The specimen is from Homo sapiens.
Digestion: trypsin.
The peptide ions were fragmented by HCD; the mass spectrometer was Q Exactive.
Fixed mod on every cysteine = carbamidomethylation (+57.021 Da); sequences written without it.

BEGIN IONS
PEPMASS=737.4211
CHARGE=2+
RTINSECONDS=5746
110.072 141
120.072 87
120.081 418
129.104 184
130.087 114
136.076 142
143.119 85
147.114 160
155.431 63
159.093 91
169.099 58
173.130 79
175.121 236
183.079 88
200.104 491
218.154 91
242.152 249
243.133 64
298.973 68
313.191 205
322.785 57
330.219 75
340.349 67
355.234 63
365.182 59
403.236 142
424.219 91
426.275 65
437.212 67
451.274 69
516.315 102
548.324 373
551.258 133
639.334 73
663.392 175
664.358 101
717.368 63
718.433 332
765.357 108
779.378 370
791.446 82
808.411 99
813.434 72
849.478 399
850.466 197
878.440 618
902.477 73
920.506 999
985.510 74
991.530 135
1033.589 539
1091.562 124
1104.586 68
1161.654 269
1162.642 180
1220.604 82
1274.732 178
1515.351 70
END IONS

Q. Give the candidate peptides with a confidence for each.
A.
  AQLQIAMGIPLYR, 99%

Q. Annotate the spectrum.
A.
175.121: y1+
451.274: y3+
548.324: y4+
718.433: y6+
849.478: y7+
920.506: y8+
1033.589: y9+
1161.654: y10+
1274.732: y11+
200.104: b2+
313.191: b3+
813.434: b8+
183.079: b2-NH3+
424.219: b4-NH3+
242.152: int QL
426.275: int LQIA
136.076: Imm-Y

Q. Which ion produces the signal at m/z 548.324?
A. The peak at m/z 548.324 is y4+: the last 4 residues (PLYR), charge 1+.

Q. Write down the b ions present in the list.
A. b2, b3 and b8.